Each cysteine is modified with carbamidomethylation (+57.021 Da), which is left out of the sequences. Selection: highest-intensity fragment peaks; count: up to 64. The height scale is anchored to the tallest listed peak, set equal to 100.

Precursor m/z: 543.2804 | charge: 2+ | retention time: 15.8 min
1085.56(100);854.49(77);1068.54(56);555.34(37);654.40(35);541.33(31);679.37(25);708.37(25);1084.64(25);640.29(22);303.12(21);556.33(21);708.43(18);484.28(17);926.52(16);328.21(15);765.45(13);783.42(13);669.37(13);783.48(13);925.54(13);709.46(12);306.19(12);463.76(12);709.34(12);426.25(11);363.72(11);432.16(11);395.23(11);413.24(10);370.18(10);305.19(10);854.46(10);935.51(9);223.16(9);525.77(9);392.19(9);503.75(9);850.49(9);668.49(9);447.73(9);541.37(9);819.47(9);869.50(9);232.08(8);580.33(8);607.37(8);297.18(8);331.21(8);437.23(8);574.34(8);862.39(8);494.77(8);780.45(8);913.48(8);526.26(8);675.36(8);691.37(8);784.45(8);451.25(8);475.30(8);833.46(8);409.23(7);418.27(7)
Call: CAAEVHLGTK (45%)
Observed mass: 1084.546 Da
Ion assignments: precursor (1085.56), y5 (555.34), y6 (654.40), b3 (303.12), y7 (783.42), b4 (432.16), y8 (854.46), b2 (232.08), y4 (418.27)

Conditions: The sample was taken from Arabidopsis thaliana. The proteins were cleaved with trypsin. Acquisition: CID on timsTOF Pro.